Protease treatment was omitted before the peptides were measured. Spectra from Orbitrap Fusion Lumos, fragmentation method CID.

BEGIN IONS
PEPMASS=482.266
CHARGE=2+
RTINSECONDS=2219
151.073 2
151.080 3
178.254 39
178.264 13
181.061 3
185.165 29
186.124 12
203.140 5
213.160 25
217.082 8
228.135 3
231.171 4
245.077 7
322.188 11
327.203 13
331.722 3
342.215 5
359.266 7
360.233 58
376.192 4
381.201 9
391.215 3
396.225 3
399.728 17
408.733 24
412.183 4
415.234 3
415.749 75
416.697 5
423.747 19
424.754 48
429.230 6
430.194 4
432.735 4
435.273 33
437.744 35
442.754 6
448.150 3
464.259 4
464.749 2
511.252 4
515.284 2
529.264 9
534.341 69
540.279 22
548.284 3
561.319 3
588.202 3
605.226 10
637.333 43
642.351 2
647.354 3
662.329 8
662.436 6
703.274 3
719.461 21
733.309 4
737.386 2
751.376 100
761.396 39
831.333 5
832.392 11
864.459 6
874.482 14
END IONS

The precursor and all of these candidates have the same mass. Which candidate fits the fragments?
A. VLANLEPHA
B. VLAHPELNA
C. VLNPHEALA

Answer: C
b and y ions matched in the spectrum: 7 for A, 8 for B and 14 for C.

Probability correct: 0.99
Assigned peaks: [(203.14, "y2"), (540.28, "y5"), (637.33, "y6"), (751.38, "y7"), (376.19, "y7^2+"), (864.46, "y8"), (432.74, "y8^2+"), (213.16, "b2"), (327.20, "b3"), (561.32, "b5"), (761.40, "b7"), (381.20, "b7^2+"), (874.48, "b8"), (437.74, "b8^2+"), (429.23, "b8-NH3^2+"), (185.17, "a2"), (548.28, "int. PHEAL")]
Likely also present: DEGKVIRF/2 at m/z 482.27, with b2 245.08, y2 322.19, b4 430.19, y3 435.27, b5 529.26, y4 534.34, b6 642.35, y5 662.44, y6 719.46